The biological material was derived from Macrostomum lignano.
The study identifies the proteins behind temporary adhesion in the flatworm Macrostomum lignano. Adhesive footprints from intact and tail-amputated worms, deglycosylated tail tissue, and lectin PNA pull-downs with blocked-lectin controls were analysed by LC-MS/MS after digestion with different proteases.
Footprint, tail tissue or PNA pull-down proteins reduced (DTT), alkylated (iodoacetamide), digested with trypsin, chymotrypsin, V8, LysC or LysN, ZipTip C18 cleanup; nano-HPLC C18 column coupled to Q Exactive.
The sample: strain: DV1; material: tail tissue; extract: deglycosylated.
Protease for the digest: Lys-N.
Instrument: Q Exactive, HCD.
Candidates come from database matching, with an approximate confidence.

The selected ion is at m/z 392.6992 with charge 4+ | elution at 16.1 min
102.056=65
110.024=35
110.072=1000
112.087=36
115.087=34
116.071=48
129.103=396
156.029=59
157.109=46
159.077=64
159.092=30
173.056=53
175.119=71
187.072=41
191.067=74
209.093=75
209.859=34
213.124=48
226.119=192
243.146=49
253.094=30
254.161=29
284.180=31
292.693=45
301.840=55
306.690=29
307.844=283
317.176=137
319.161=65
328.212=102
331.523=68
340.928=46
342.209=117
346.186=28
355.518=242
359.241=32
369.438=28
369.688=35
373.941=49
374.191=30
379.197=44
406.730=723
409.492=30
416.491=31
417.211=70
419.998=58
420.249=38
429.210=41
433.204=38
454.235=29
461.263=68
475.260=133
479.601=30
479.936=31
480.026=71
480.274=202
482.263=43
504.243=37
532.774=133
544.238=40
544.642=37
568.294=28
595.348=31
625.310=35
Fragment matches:
y2+ +DG 191.067
y3+ +K 319.161
y4+ +N 433.204
y5+ +A 504.243
b2++ +RR 157.109
b4++ +WI 306.690
b5++ +A 342.209
b6++ +E 406.730
b7++ +H 475.260
b7+++ 317.176
b8++ +D 532.774
b8+++ 355.518
b9++ +A 568.294
b9+++ 379.197
b10++ +N 625.310
b10+++ 417.211
y2-H2O+ 173.056
b3-NH3+ 482.263
b4-NH3+ 595.348
int. DA-CO 159.077
int. DA 187.072
int. NK 243.146
int. HD 253.094
int. DANK 429.210
imm E 102.056
imm H 110.072
imm R-NH3 112.087
imm W 159.092
Match: RRWIAEHDANKDG
Est. probability: 99%
Not ruled out: none in contention
Modifications: none
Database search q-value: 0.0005
Precursor neutral mass: 1566.768 Da
Cleavage: one end was not made by the enzyme
Order not fixed by the main ion series: W3-I4, D12-G13